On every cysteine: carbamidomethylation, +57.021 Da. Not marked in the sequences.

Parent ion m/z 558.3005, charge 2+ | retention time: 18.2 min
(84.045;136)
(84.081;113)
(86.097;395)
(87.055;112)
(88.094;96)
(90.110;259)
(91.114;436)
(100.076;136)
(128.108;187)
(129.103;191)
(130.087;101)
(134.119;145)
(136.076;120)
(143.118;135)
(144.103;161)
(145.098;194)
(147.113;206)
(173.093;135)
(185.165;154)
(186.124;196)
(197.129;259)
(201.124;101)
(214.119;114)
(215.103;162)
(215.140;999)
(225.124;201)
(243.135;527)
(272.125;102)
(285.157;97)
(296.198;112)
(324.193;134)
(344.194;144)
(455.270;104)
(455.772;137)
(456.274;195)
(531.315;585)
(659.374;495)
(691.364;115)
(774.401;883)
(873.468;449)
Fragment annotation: 147.113: y1 +K, 531.315: y5, 659.374: y7 +GA, 774.401: y8 +D, 873.468: y9 +V, 243.135: b2 +EL, 129.103: y1-H2O, 130.087: y1-NH3, 225.124: b2-H2O, 324.193: b3-H2O, 215.140: a2, 201.124: TV internal, 215.103: VD internal, 272.125: VDG internal, 84.045: imm. E-H2O, 84.081: imm. K-NH3, 86.097: imm. L/I
Candidate: ELVDGAPSTVK
Conf.: 0.99
Share of listed intensity explained: 61%
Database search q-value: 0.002

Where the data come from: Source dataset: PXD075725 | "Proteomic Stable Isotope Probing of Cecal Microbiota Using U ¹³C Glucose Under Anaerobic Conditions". Recorded for this sample: organism: mouse cecal microbiota; treatment: 100% U-13C glucose labelling; medium: deoxygenated M9 medium with 0.3 g/L sodium thioglycolate; setting: anaerobic incubation. The sample was digested using trypsin. Acquisition: HCD on Orbitrap Fusion Lumos.